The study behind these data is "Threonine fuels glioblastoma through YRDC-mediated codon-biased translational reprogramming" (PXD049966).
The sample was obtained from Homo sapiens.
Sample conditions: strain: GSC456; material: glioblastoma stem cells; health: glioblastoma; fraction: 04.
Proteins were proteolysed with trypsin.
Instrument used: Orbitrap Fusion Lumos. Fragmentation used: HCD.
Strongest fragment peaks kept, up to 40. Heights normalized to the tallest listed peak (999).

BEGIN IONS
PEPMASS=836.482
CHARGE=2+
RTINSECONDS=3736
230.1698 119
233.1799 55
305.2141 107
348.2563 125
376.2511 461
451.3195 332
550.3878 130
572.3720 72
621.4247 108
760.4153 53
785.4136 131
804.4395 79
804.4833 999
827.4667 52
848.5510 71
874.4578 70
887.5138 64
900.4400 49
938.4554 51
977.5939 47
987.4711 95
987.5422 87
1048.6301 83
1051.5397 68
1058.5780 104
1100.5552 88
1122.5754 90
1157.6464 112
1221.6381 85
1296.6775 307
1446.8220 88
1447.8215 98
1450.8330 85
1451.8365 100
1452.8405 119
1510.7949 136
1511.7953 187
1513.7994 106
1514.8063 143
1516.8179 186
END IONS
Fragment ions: 451.3195 -> y1 | 550.3878 -> y2 | 621.4247 -> y3 | 848.5510 -> y5 | 977.5939 -> y6 | 1048.6301 -> y7 | 376.2511 -> b1 | 938.4554 -> b6 | 1051.5397 -> b7 | 1122.5754 -> b8 | 1221.6381 -> b9 | 760.4153 -> b5-CH4SO | 874.4578 -> b6-CH4SO | 987.5422 -> b7-CH4SO | 1058.5780 -> b8-CH4SO | 1157.6464 -> b9-CH4SO | 348.2563 -> a1 | 804.4833 -> parent-CH4SO^2 | 305.2141 -> whole tag
Ranked matches:
* (tmtpro)-AM(ox)TAENLAVK(tmtpro) | near certain, 99%
Modified residues: a TMTpro tag on the N-terminus, oxidation on M2 and a TMTpro tag on K10; Chemical formula: C60[13C]14H128N14[15N]4O22S; Calculated mass: 1670.9522 Da; Observed mass: 1670.949 Da; Specificity: one end was not made by the enzyme; Residues whose order the peaks leave open: M2-T3